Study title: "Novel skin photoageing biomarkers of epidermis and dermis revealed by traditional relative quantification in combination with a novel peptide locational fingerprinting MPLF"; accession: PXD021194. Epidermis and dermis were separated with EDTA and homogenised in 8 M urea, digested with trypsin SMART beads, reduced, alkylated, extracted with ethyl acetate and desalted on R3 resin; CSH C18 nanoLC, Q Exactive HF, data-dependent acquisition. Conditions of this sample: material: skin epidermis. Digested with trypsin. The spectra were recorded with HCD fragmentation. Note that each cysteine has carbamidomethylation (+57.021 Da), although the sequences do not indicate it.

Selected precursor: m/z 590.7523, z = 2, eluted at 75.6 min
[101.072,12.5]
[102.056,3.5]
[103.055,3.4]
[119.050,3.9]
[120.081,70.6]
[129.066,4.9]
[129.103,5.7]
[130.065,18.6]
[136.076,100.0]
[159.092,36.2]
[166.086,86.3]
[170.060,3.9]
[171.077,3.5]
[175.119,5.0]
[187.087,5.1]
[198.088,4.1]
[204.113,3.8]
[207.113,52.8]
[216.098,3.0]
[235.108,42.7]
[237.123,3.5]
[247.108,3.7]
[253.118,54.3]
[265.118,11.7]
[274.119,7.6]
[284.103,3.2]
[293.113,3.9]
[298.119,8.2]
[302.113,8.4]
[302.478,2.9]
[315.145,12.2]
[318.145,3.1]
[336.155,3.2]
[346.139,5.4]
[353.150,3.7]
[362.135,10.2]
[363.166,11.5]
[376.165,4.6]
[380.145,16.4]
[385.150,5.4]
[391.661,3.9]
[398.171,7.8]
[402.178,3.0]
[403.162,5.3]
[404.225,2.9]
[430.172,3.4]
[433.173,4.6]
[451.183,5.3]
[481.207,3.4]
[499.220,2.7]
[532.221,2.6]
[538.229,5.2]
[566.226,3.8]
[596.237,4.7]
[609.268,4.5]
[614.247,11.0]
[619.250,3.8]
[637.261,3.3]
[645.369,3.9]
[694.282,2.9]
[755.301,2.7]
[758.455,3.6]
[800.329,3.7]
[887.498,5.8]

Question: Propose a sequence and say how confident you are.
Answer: YAYTDWQSF (confidence 99%)

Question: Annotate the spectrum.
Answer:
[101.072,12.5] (imm. Q)
[102.056,3.5] (unassigned)
[103.055,3.4] (unassigned)
[119.050,3.9] (unassigned)
[120.081,70.6] (imm. F)
[129.066,4.9] (unassigned)
[129.103,5.7] (unassigned)
[130.065,18.6] (unassigned)
[136.076,100.0] (imm. Y)
[159.092,36.2] (imm. W)
[166.086,86.3] (y1)
[170.060,3.9] (unassigned)
[171.077,3.5] (unassigned)
[175.119,5.0] (unassigned)
[187.087,5.1] (unassigned)
[198.088,4.1] (QS-18 internal)
[204.113,3.8] (unassigned)
[207.113,52.8] (a2)
[216.098,3.0] (QS internal)
[235.108,42.7] (b2)
[237.123,3.5] (YT-28 internal)
[247.108,3.7] (YT-18 internal)
[253.118,54.3] (y2)
[265.118,11.7] (YT internal)
[274.119,7.6] (DW-28 internal)
[284.103,3.2] (unassigned)
[293.113,3.9] (unassigned)
[298.119,8.2] (unassigned)
[302.113,8.4] (DW internal)
[302.478,2.9] (unassigned)
[315.145,12.2] (WQ internal)
[318.145,3.1] (AYT-18 internal)
[336.155,3.2] (AYT internal)
[346.139,5.4] (unassigned)
[353.150,3.7] (unassigned)
[362.135,10.2] (YTD-18 internal)
[363.166,11.5] (y3-18)
[376.165,4.6] (unassigned)
[380.145,16.4] (YTD internal)
[385.150,5.4] (TDW-18 internal)
[391.661,3.9] (unassigned)
[398.171,7.8] (b3)
[402.178,3.0] (WQS internal)
[403.162,5.3] (TDW internal)
[404.225,2.9] (unassigned)
[430.172,3.4] (DWQ internal)
[433.173,4.6] (unassigned)
[451.183,5.3] (AYTD internal)
[481.207,3.4] (b4-18)
[499.220,2.7] (b4)
[532.221,2.6] (unassigned)
[538.229,5.2] (unassigned)
[566.226,3.8] (YTDW internal)
[596.237,4.7] (b5-18)
[609.268,4.5] (unassigned)
[614.247,11.0] (b5)
[619.250,3.8] (unassigned)
[637.261,3.3] (unassigned)
[645.369,3.9] (unassigned)
[694.282,2.9] (unassigned)
[755.301,2.7] (unassigned)
[758.455,3.6] (unassigned)
[800.329,3.7] (b6)
[887.498,5.8] (unassigned)

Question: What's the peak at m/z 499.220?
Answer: m/z 499.220 is due to b4, that is, the first 4 residues (YAYT), charge 1+.